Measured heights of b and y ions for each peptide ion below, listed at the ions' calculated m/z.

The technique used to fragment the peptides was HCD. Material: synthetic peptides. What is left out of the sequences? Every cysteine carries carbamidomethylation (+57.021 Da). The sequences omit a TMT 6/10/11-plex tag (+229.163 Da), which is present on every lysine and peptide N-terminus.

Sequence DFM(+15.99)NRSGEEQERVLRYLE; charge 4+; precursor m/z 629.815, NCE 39
148.060 , 42 y1 | 261.145 , 16 y2 | 345.197 , 100 b1 | 455.226 , 6 b5^2 | 474.785 , 24 y7^2
492.266 , 54 b2 | 527.253 , 6 b7^2 | 539.306 , 6 y8^2 | 575.600 , 8 b12^3 | 580.309 , 16 y4
591.774 , 14 b8^2 | 603.336 , 38 y9^2 | 608.623 , 4 b13^3 | 626.654 , 14 y15^3 | 639.301 , 6 b3
646.318 , 4 b14^3 | 656.295 , 14 b9^2 | 667.857 , 32 y10^2 | 693.393 , 30 y5 | 732.378 , 14 y11^2
753.344 , 16 b4 | 760.889 , 42 y12^2 | 792.461 , 26 y6 | 804.405 , 52 y13^2

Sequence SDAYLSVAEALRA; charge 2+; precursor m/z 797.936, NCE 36
317.202 , 23 b1 | 359.240 , 8 y3 | 430.277 , 62 y4 | 432.229 , 100 b2 | 503.266 , 31 b3
630.357 , 15 y6 | 666.330 , 54 b4 | 729.425 , 15 y7 | 753.412 , 46 b12^2 | 779.414 , 46 b5
816.457 , 31 y8 | 866.446 , 38 b6 | 929.541 , 31 y9 | 965.514 , 23 b7 | 1036.551 , 15 b8
1092.605 , 23 y10 | 1163.642 , 77 y11 | 1165.594 , 23 b9 | 1236.631 , 8 b10 | 1278.669 , 23 y12

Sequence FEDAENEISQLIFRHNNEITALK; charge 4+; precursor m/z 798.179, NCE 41
376.276 , 69 y1 | 377.239 , 13 b1 | 489.360 , 47 y2 | 506.281 , 18 b2 | 560.397 , 40 y3
621.308 , 96 b3 | 634.862 , 3 y9^2 | 661.445 , 75 y4 | 692.345 , 75 b4 | 712.912 , 6 y10^2
725.034 , 1 b16^3 | 763.048 , 2 b17^3 | 774.529 , 18 y5 | 786.446 , 20 y11^2 | 806.063 , 3 b18^3
821.388 , 100 b5 | 842.988 , 28 y12^2 | 895.478 , 4 y21^3 | 899.530 , 22 y13^2 | 903.571 , 5 y6
935.431 , 68 b6 | 961.497 , 6 b14^2 | 963.560 , 13 y14^2 | 1007.076 , 42 y15^2 | 1017.614 , 5 y7
1030.026 , 3 b15^2 | 1063.618 , 5 y16^2 | 1064.473 , 85 b7 | 1087.047 , 2 b16^2 | 1128.139 , 1 y17^2
1131.657 , 5 y8 | 1144.069 , 3 b17^2 | 1177.557 , 8 b8 | 1208.590 , 2 b18^2 | 1264.589 , 5 b9
1268.716 , 5 y9 | 1392.648 , 3 b10

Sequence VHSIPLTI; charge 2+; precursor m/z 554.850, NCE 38
132.102 , 12 y1 | 233.150 , 47 y2 | 329.239 , 40 b1 | 333.710 , 20 b4^2 | 382.237 , 10 b5^2
443.286 , 12 y4 | 466.298 , 28 b2 | 553.330 , 100 b3 | 666.414 , 92 b4 | 763.466 , 7 b5
876.550 , 6 b6